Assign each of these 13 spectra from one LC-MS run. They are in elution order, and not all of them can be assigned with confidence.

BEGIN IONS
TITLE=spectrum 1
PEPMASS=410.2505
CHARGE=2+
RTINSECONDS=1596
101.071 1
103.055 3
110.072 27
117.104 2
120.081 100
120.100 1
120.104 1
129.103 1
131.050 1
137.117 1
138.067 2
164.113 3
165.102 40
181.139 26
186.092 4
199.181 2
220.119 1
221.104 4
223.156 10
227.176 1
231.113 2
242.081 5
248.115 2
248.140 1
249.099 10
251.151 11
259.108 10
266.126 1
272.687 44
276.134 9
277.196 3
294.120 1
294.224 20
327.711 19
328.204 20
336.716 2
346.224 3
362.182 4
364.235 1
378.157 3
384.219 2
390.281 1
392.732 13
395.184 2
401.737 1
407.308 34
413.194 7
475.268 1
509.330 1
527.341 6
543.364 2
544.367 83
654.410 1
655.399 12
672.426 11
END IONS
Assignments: no assignments
Sequence: no reliable match

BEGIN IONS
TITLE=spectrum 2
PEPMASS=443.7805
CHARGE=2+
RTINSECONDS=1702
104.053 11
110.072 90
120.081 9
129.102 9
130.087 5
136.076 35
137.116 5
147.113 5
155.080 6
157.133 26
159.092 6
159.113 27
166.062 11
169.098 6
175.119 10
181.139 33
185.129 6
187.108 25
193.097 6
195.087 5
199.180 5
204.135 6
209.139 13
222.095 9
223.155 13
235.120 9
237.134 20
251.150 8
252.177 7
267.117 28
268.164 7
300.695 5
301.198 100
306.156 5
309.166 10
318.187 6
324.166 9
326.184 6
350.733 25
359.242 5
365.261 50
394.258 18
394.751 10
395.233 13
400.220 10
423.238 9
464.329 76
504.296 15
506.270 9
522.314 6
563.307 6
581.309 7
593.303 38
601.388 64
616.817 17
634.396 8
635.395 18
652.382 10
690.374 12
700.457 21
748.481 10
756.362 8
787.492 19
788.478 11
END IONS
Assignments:
mz,ion
301.20,y_5++
110.07,H immonium
464.33,y_4
601.39,y_5
365.26,y_3
181.14,y_1
159.11,a_2
157.13,internal-LA-CO
187.11,b_2
350.73,y_6++
700.46,y_6
237.13,internal-VH
787.49,y_7
635.40,b_6
504.30,b_5-H2O
209.14,internal-VH-CO
324.17,internal-SVH
423.24,b_4
252.18,y_2
268.16,b_3-H2O
185.13,internal-LA
169.10,b_2-H2O
306.16,internal-SVH-H2O
Sequence: VSVHVLAR[+6.0201] [very high, 99%]
Mass error: -3.1 ppm

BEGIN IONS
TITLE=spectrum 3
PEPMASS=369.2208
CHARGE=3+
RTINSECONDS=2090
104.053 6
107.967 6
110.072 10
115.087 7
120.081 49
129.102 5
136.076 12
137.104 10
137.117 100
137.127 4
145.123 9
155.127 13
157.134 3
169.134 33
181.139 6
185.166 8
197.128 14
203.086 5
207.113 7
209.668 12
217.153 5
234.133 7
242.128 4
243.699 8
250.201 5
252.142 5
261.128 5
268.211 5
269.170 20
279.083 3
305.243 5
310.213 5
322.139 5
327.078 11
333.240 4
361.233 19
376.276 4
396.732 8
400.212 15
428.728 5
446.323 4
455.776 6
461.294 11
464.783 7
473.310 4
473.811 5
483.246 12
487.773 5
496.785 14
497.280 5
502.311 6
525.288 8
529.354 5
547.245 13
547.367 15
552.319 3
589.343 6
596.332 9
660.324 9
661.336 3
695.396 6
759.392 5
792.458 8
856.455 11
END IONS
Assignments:
mz,ion
137.12,y_1-H2O
269.17,y_2
400.21,y_3
496.79,y_8++
155.13,y_1
547.25,y_4
483.25,y_4-CH4SO
856.46,y_7
660.32,y_5
596.33,y_5-CH4SO
396.73,y_7-CH4SO++
792.46,y_7-CH4SO
464.78,y_8-CH4SO++
104.05,M immonium
695.40,y_6-CH4SO
428.73,y_7++
252.14,y_2-NH3
759.39,y_6
250.20,b_2
446.32,b_4
Sequence: IK[+8.0142]PVLM[+15.9949]MNK[+8.0142] [very high, 98%]
Mass error: +3.2 ppm

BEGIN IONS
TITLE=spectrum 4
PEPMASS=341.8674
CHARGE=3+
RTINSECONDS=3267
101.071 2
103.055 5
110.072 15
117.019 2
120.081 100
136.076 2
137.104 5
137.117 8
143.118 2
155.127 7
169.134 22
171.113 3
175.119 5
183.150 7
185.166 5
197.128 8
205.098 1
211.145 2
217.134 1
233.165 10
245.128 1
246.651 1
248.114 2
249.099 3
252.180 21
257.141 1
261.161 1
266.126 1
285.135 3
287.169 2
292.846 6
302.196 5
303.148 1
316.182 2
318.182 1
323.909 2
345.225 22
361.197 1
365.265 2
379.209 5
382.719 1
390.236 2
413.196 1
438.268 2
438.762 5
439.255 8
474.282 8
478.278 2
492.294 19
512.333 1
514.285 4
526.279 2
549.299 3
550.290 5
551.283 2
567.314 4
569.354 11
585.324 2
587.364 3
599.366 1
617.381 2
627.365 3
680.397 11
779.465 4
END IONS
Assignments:
mz,ion
120.08,F immonium
169.13,internal-PV-CO
110.07,H immonium
680.40,y_5
439.26,y_3
197.13,internal-PV
137.12,y_1-H2O
155.13,y_1
292.85,y_7+++
302.20,y_2
379.21,internal-IQH
550.29,y_4-NH3
438.76,y_7++
567.31,y_4
779.47,y_6
285.14,internal-HF
549.30,y_4-H2O
390.24,y_6++
478.28,internal-VIQH
101.07,Q immonium
526.28,internal-IQHF
438.27,internal-PVIQ
266.13,internal-QH
217.13,a_2
245.13,b_2
257.14,internal-HF-CO
413.20,internal-QHF
Sequence: FPVIQHFK[+8.0142] [very high, 99%]
Mass error: +1.1 ppm

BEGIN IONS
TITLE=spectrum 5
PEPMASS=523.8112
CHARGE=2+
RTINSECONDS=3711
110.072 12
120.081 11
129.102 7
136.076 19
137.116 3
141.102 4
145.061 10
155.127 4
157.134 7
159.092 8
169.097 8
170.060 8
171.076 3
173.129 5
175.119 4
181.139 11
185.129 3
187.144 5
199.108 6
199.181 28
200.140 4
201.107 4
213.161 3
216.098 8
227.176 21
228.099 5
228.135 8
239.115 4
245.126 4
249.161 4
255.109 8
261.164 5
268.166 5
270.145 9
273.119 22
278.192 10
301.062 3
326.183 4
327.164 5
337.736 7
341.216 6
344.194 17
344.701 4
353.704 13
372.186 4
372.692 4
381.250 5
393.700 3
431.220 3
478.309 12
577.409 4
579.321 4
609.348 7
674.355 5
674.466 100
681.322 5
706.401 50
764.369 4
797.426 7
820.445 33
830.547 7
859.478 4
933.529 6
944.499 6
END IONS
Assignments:
mz,ion
706.40,y_6
820.45,y_7
199.18,a_2
227.18,b_2
353.70,y_6++
478.31,y_4
181.14,y_1
278.19,y_2
609.35,y_5
933.53,y_8
341.22,b_3
261.16,y_2-NH3
344.70,y_6-H2O++
Sequence: ILNPMTVPR[+6.0201] [very high, 99%]
Mass error: +2.8 ppm

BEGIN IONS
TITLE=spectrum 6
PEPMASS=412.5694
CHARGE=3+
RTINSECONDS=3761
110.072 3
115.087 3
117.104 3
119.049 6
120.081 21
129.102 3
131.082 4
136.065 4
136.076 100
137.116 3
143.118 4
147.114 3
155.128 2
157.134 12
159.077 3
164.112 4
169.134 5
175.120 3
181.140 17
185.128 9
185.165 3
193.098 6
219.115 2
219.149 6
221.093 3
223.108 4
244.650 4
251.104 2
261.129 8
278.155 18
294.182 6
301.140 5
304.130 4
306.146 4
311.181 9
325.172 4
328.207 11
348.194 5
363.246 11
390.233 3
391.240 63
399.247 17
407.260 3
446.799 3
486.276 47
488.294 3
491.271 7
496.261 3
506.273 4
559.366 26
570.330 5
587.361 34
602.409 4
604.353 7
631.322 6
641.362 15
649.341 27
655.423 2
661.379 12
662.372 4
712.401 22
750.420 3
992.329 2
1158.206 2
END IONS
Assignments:
mz,ion
136.08,Y immonium
391.24,b_3
486.28,y_4
587.36,b_5
649.34,y_5
559.37,a_5
120.08,F immonium
278.16,b_2
399.25,y_3
181.14,y_1
328.21,y_2
363.25,a_3
311.18,y_2-NH3
261.13,b_2-NH3
294.18,b_5++
631.32,y_5-H2O
570.33,b_5-NH3
131.08,internal-SA-CO
223.11,internal-YS-CO
244.65,b_4++
306.15,internal-SAF
325.17,y_5++
164.11,y_1-NH3
159.08,internal-SA
488.29,b_4
750.42,b_6
219.12,internal-AF
251.10,internal-YS
Sequence: DR[+6.0201]IPVYSAFR[+6.0201] [very high, 99%]
Mass error: +0.2 ppm

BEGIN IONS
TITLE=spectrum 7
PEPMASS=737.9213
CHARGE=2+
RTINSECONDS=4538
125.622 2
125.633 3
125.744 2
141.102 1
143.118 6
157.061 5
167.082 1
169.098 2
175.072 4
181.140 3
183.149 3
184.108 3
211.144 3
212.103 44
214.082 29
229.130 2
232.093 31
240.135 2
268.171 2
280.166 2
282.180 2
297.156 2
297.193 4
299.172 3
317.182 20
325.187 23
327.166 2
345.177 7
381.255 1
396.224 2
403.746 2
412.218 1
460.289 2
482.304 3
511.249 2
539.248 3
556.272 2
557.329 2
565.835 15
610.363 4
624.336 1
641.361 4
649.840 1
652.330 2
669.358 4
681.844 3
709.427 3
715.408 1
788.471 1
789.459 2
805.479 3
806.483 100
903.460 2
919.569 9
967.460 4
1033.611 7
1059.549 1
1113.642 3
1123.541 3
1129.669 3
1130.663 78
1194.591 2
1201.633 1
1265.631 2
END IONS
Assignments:
mz,ion
806.48,y_7
1130.66,y_10
212.10,internal-PN
232.09,b_3
214.08,b_3-H2O
325.19,internal-LPN
317.18,a_4
565.84,y_10++
919.57,y_8
345.18,b_4
1033.61,y_9
157.06,b_2-H2O
641.36,a_7
610.36,y_5
175.07,b_2
669.36,b_7
539.25,b_6-NH3
482.30,y_4
709.43,y_6
181.14,y_1
184.11,internal-PN-CO
211.14,internal-LP
183.15,internal-LP-CO
1113.64,y_10-NH3
403.75,y_7++
556.27,b_6
268.17,y_2
789.46,y_7-NH3
327.17,b_4-H2O
460.29,y_8++
652.33,b_7-NH3
381.26,y_3
788.47,y_7-H2O
Sequence: SSGLPNIPVQTISR[+6.0201] [very high, 99%]
Mass error: +2.3 ppm

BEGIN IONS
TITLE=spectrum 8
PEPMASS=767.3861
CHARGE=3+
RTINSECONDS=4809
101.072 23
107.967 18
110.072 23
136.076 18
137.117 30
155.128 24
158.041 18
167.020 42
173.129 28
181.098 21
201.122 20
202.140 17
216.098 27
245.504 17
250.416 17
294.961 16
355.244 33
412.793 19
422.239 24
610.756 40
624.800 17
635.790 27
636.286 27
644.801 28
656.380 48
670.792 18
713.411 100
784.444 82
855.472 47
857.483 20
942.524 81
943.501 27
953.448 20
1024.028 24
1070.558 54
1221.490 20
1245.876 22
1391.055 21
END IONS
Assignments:
mz,ion
713.41,y_7
784.44,y_8
942.52,y_10
1070.56,y_12
656.38,y_6
855.47,y_9
355.24,y_3
137.12,y_1-H2O
173.13,internal-SL-CO
216.10,internal-TN
636.29,b_12-NH3++ 13C
635.79,b_12-NH3++
155.13,y_1
110.07,H immonium
101.07,Q immonium
201.12,internal-SL
Sequence: ETGFHLTTTNQGASAAGPGFSLK[+8.0142] [high, 90%]
Mass error: +1.8 ppm

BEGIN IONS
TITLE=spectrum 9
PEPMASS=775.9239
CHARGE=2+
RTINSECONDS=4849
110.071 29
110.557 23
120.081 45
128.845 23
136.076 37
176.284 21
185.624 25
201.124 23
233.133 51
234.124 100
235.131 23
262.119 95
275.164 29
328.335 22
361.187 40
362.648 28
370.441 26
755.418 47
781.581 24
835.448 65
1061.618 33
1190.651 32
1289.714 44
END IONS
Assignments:
mz,ion
234.12,a_2
262.12,b_2
835.45,y_7
120.08,F immonium
1289.71,y_11
361.19,b_3
1061.62,y_9
1190.65,y_10
110.07,H immonium
201.12,internal-IS
Sequence: NFVELISHQQLSK[+8.0142] [moderate, 75%]

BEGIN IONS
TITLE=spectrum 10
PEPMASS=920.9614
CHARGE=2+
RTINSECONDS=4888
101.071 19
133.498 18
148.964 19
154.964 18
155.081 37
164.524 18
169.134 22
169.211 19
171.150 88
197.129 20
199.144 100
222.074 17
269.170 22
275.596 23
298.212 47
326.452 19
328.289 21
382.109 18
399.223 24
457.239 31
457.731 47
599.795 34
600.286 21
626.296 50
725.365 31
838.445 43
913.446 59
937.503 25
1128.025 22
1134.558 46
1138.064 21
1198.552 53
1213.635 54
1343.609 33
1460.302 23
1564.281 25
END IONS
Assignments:
mz,ion
199.14,b_2
171.15,a_2
626.30,y_5
298.21,b_3
838.45,y_7
725.37,y_6
399.22,internal-VVAE
269.17,y_2
Sequence: VVVAENFDEIVNNENK[+8.0142] [high, 90%]
Mass error: -0.6 ppm

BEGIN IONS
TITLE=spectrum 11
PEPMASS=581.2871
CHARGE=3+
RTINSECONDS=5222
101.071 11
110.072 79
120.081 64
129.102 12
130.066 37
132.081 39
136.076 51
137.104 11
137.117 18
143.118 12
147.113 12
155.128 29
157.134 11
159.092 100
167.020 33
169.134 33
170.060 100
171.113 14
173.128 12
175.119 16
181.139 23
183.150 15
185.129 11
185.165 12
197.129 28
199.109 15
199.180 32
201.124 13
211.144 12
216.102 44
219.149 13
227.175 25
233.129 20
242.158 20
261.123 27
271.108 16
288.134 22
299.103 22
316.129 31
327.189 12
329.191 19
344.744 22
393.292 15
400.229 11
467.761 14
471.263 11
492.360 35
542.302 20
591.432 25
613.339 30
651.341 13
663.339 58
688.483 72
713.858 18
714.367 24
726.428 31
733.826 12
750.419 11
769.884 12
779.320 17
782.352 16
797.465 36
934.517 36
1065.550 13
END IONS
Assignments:
mz,ion
159.09,W immonium
110.07,H immonium
663.34,y_13++
136.08,Y immonium
797.47,y_9
934.52,y_10
726.43,y_8
316.13,b_2
613.34,y_7
155.13,y_1
288.13,a_2
542.30,y_6
242.16,y_2
329.19,y_3
137.12,y_1-H2O
713.86,y_14++
467.76,y_10++
1065.55,y_11
769.88,y_15-NH3++
471.26,y_5
400.23,y_4
Sequence: WETPYMHALAAAASSK[+8.0142] [very high, 99%]
Mass error: +0.6 ppm

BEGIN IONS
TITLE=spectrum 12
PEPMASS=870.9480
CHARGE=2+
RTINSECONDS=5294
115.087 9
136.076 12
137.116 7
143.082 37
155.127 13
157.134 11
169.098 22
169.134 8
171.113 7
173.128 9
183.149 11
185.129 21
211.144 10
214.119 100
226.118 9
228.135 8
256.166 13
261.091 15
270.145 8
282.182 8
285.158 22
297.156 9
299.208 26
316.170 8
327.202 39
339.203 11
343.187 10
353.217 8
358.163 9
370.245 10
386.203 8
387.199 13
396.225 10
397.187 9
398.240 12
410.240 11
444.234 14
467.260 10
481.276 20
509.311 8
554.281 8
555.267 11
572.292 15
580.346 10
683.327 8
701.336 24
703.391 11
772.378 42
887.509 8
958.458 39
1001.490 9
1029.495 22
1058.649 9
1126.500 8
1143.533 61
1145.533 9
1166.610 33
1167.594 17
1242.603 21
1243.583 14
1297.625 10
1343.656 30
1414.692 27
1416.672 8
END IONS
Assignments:
mz,ion
214.12,b_3
1143.53,y_10
772.38,y_7
327.20,b_4
958.46,y_8
143.08,b_2
1343.66,y_12
1414.69,y_13
299.21,a_4
701.34,y_6
285.16,internal-VNA
1029.50,y_9
185.13,internal-AL
1242.60,y_11
481.28,b_6-H2O
572.29,y_5
444.23,y_4
256.17,internal-AAL
155.13,y_1
398.24,b_5
555.27,y_5-NH3
157.13,internal-AL-CO
580.35,b_7-H2O
343.19,y_3
370.25,a_5
115.09,a_2
1126.50,y_10-NH3
683.33,y_6-H2O
386.20,internal-ATVN
554.28,y_5-H2O
137.12,y_1-H2O
Sequence: AAALATVNAWAEQTGMK[+8.0142] [very high, 99%]
Mass error: +3.4 ppm

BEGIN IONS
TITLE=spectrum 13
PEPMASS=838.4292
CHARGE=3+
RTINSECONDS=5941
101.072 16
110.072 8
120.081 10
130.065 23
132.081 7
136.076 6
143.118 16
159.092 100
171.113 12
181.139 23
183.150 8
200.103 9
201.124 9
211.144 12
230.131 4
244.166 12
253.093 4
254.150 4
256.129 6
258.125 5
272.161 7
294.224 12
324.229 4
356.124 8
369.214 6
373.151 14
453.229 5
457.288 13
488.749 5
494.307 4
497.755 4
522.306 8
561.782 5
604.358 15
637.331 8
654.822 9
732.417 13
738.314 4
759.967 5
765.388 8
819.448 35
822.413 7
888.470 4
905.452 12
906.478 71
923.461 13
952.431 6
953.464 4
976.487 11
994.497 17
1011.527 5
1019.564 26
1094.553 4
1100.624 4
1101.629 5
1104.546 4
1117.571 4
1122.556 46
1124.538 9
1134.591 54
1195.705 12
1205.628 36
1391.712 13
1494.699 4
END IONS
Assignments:
mz,ion
159.09,W immonium
906.48,y_7
1134.59,y_9
1122.56,b_11
1205.63,y_10
819.45,y_6
1019.56,y_8
181.14,y_1
994.50,b_10
101.07,Q immonium
143.12,a_2
604.36,y_4
373.15,internal-WAD
457.29,y_3
732.42,y_5
1391.71,y_11
923.46,b_9
294.22,y_2
905.45,b_9-H2O
171.11,b_2
244.17,a_3
976.49,b_10-H2O
120.08,F immonium
200.10,internal-AQ
654.82,b_12++
201.12,internal-VT
637.33,b_6
765.39,b_7
110.07,H immonium
522.31,b_5
822.41,b_8
272.16,b_3
136.08,Y immonium
488.75,b_10-H2O++
561.78,b_11++
258.13,internal-WA
453.23,b_9-H2O++
1104.55,b_11-H2O
497.76,b_10++
230.13,internal-WA-CO
254.15,b_3-H2O
1117.57,y_9-NH3
253.09,internal-HD
494.31,a_5
888.47,y_7-H2O
1494.70,b_14
Sequence: AVTLHDQGTAQWADLSSQFYLR[+6.0201] [high, 90%]
Mass error: +8.6 ppm

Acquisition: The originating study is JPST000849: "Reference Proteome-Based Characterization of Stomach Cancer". Sample species: Homo sapiens. Peptides were generated by digestion with trypsin. Spectra were recorded on Q Exactive using HCD fragmentation.